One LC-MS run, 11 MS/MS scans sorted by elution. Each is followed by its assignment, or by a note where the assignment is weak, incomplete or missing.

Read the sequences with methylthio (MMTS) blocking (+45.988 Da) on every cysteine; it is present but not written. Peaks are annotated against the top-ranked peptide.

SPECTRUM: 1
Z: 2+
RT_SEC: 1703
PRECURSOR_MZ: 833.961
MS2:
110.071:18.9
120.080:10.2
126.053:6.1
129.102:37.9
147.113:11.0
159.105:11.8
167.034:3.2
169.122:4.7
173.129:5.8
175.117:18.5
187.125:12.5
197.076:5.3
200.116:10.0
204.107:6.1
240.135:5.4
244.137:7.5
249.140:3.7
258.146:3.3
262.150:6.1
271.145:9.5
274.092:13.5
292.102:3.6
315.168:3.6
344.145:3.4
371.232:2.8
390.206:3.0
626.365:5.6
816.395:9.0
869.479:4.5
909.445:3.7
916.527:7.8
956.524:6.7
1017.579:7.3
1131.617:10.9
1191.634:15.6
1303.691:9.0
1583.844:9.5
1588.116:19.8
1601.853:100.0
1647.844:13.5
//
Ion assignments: 175.117 y1, 390.206 y3, 916.527 y9, 1017.579 y10, 1131.617 y11, 258.146 b2, 371.232 b3, 240.135 b2-H2O
Candidate: KELYNTASAALISQR with an M+2 precursor
Posterior probability: 90%
Close rivals: none close
Theoretical neutral mass: 1663.8893 Da | Observed mass: 1665.907 Da (M+2 peak)

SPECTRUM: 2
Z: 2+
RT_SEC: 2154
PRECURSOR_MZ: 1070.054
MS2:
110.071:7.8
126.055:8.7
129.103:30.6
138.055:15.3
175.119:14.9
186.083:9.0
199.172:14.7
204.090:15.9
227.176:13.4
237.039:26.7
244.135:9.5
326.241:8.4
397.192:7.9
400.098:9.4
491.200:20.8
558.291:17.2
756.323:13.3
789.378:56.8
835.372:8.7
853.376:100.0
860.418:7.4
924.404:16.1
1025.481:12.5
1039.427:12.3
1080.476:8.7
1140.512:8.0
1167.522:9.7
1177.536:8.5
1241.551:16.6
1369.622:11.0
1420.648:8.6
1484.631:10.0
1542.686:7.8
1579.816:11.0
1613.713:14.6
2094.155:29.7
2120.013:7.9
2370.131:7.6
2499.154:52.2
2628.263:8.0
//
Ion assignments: 558.291 y5, 1369.622 y12, 1484.631 y13, 227.176 b2, 326.241 b3, 129.103 y1-H2O, 110.071 H immonium
Candidate: LLVVVAGDHDISTEEPGEQK with an M+3 precursor
Posterior probability: 85%
Close rivals: anything else [15%]
Theoretical neutral mass: 2135.0746 Da | Observed mass: 2138.093 Da (M+3 peak)

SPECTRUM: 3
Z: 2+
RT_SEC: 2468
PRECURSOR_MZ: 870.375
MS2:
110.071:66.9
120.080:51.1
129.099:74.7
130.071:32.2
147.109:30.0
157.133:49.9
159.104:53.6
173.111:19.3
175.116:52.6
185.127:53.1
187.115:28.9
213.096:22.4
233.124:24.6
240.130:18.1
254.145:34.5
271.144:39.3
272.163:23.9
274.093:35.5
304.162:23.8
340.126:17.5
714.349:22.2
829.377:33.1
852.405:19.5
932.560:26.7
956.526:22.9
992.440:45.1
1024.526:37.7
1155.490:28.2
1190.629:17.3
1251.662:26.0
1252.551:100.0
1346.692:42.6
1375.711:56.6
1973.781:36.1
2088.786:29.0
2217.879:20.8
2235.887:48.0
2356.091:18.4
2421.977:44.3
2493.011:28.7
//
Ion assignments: 714.349 y6, 829.377 y7, 992.440 y8, 1155.490 y9, 1252.551 y10, 110.071 H immonium, 120.080 F immonium
Candidate: SHMEPYYDYEGAFK with an M+3 precursor
Posterior probability: 85%
Close rivals: anything else [15%]
Theoretical neutral mass: 1735.7188 Da | Observed mass: 1738.735 Da (M+3 peak)

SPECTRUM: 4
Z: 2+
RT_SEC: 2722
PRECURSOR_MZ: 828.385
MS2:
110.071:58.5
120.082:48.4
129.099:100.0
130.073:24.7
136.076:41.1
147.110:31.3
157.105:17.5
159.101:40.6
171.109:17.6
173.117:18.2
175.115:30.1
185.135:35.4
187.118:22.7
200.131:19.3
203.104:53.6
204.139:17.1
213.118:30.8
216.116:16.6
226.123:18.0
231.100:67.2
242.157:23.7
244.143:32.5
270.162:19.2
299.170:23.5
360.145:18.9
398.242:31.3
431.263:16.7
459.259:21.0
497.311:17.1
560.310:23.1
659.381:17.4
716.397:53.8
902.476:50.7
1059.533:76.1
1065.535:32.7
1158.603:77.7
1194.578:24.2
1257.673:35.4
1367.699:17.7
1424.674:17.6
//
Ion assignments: 147.110 y1, 431.263 y4, 560.310 y5, 659.381 y6, 716.397 y7, 902.476 y8, 1065.535 y9, 1194.578 y10, 1424.674 y12, 231.100 b2, 203.104 a2, 136.076 Y immonium
Candidate: TETEEYWGVENLGK with an M+1 precursor
Posterior probability: 99%
Close rivals: none close
Theoretical neutral mass: 1653.7522 Da | Observed mass: 1654.755 Da (M+1 peak)

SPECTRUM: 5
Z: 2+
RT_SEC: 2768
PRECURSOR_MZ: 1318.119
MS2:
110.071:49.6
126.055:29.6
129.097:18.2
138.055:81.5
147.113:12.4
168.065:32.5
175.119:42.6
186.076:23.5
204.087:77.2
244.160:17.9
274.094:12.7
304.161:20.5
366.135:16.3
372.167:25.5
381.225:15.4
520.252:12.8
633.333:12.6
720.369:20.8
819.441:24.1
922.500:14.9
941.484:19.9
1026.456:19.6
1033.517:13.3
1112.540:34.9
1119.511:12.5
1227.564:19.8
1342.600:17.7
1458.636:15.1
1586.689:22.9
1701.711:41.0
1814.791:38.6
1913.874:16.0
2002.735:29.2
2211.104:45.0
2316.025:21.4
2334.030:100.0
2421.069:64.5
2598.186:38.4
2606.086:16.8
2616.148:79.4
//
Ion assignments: 175.119 y1, 304.161 y2, 1112.540 y9, 1227.564 y10, 1342.600 y11, 1586.689 y13, 1701.711 y14, 1814.791 y15, 1913.874 y16, 2334.030 y20, 2421.069 y21, 720.369 b7, 819.441 b8, 922.500 y7-H2O, 2316.025 y20-H2O, 520.252 internal-PGEHV, 110.071 H immonium
Candidate: LVSPGEHVIDQ[Deamidated]DDDGDNFYVIER with an M+2 precursor
Posterior probability: 90%
Close rivals: none close
Theoretical neutral mass: 2632.1929 Da | Observed mass: 2634.223 Da (M+2 peak)

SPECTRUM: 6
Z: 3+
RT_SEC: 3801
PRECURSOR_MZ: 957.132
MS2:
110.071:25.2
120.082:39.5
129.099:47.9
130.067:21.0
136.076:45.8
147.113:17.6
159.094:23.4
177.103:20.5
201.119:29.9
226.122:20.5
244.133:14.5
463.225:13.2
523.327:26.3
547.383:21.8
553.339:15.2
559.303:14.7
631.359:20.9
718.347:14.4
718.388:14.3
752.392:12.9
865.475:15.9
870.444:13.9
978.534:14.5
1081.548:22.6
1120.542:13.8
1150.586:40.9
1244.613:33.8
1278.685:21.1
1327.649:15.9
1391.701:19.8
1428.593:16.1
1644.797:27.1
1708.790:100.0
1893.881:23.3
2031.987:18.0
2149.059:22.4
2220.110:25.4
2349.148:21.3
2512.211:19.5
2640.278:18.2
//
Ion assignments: 631.359 y5, 718.388 y6, 978.534 y8, 1150.586 y10, 1278.685 y11, 2149.059 y18, 2220.110 y19, 2349.148 y20, 2512.211 y21, 2640.278 y23, 2031.987 y17-H2O, 120.082 F immonium, 136.076 Y immonium, 159.094 W immonium
Candidate: EVGAYEAVQDDNWLKGDFISTVQQR with an M+1 precursor
Posterior probability: 90%
Close rivals: none close
Theoretical neutral mass: 2867.3726 Da | Observed mass: 2868.374 Da (M+1 peak)

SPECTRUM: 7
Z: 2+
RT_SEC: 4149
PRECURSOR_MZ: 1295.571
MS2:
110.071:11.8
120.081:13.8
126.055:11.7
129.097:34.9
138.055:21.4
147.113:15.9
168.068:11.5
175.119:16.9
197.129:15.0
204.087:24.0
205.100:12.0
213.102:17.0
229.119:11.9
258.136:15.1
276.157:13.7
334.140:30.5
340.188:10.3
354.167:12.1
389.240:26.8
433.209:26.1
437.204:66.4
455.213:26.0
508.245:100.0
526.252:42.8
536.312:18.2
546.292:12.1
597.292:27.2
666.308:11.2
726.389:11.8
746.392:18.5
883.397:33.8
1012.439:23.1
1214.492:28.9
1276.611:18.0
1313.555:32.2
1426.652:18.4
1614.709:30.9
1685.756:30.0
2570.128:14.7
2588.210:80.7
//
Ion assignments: 175.119 y1, 883.397 y7, 1012.439 y8, 1214.492 y10, 1313.555 y11, 1426.652 y12, 1614.709 y14, 1685.756 y15, 334.140 internal-FAD, 340.188 internal-EPL, 455.213 internal-DEPL, 120.081 F immonium
Candidate: TFADEPLEAGMIVSDEPGFYEDR with an M+2 precursor
Posterior probability: 90%
Close rivals: none close
Theoretical neutral mass: 2587.1424 Da | Observed mass: 2589.127 Da (M+2 peak)

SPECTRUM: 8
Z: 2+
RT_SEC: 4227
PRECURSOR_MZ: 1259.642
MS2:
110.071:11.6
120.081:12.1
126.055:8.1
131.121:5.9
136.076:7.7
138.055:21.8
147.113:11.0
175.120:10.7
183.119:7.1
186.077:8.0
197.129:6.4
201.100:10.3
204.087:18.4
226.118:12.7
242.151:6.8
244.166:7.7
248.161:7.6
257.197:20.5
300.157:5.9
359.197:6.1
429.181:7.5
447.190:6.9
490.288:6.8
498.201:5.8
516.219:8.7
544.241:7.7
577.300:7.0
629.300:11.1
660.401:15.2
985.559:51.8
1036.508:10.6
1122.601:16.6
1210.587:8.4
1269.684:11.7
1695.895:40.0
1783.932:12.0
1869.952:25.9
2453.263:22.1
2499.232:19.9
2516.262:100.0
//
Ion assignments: 147.113 y1, 248.161 y2, 490.288 y4, 660.401 y6, 985.559 y9, 1269.684 y11, 1695.895 y15, 1869.952 y17, 300.157 b3, 447.190 b4, 359.197 y3-H2O, 429.181 b4-H2O, 516.219 b5-H2O, 629.300 b6-H2O, 2516.262 prec, 110.071 H immonium, 120.081 F immonium
Candidate: EAVM[Oxidation]SISSPESLFHPIDGILETK with an M+2 precursor
Posterior probability: 99%
Close rivals: none close
Theoretical neutral mass: 2515.2516 Da | Observed mass: 2517.269 Da (M+2 peak)

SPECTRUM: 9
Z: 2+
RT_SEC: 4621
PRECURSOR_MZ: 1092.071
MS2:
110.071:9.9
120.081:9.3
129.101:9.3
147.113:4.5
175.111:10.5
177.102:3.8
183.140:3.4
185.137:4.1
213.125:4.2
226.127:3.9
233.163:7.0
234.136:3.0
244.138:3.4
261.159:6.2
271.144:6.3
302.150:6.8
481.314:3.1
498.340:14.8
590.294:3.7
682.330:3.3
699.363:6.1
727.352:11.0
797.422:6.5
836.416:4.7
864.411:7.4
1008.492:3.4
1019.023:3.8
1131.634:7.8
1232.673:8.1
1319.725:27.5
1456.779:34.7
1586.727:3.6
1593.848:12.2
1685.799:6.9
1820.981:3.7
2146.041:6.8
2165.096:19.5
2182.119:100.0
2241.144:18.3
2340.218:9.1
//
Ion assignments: 498.340 y4, 1131.634 y9, 1232.673 y10, 1319.725 y11, 1456.779 y12, 1593.848 y13, 797.422 y13++, 1820.981 y15, 590.294 b5, 727.352 b6, 864.411 b7, 1586.727 b13, 1685.799 b14, 481.314 y4-NH3, 836.416 a7, 110.071 H immonium, 120.081 F immonium
Candidate: FSQNLHHSTYEELVPLIR
Posterior probability: 90%
Close rivals: none close
Theoretical neutral mass: 2182.1171 Da | Observed mass: 2182.127 Da

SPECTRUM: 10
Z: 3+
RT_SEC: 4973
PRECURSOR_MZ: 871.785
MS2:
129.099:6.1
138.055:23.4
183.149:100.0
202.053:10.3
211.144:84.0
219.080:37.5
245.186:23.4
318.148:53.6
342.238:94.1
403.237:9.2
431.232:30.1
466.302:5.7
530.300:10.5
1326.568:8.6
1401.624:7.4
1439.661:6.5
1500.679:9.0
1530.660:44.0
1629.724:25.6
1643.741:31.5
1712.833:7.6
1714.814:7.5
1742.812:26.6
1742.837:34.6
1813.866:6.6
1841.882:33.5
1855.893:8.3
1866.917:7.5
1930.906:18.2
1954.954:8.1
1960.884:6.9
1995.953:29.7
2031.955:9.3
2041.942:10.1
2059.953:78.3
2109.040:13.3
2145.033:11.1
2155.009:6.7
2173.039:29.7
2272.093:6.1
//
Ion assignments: 245.186 y2, 342.238 y3, 219.080 b2, 318.148 b3, 431.232 b4, 530.300 b5, 1930.906 b17, 2059.953 b18, 2173.039 b19, 2272.093 b20, 466.302 b5-CH4SO, 1866.917 b17-CH4SO, 1995.953 b18-CH4SO, 2041.942 b18-H2O, 2109.040 b19-CH4SO, 2155.009 b19-H2O, 403.237 a4, 2031.955 a18, 2145.033 a19, 183.149 internal-PL-CO, 211.144 internal-PL
Candidate: AM[Oxidation]VLVGFSQNLHHSTYEELVPLI
Posterior probability: 90%
Close rivals: none close
Theoretical neutral mass: 2612.3309 Da | Observed mass: 2612.333 Da

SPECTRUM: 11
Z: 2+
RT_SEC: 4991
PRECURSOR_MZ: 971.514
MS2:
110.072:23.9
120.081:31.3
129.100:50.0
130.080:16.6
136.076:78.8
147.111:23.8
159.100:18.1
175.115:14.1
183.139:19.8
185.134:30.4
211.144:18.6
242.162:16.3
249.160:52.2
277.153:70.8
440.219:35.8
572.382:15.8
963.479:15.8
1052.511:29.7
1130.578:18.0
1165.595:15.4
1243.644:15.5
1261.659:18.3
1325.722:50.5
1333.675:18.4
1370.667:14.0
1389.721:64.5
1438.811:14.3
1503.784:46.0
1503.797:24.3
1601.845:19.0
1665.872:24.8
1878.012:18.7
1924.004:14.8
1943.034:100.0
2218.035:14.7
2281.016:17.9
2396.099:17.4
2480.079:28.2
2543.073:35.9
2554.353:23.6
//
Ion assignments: 147.111 y1, 572.382 y5, 1261.659 y10, 1389.721 y12, 1665.872 y14, 277.153 b2, 440.219 b3, 1370.667 b11, 1243.644 y10-H2O, 1325.722 y12-CH4SO, 1438.811 y13-CH4SO, 249.160 a2, 110.072 H immonium, 136.076 Y immonium
Candidate: YLYLGAEYM[Oxidation]HIIQALK
Posterior probability: 75%
Close rivals: anything else [25%]
Observed mass: 1941.013 Da

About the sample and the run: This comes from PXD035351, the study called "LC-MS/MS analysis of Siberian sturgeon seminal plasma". The sample was prepared from Acipenser baerii. The sample: material: seminal plasma; treatment: LH-RH injection. Digestion was done with trypsin. The spectra were recorded on Orbitrap Exploris 480.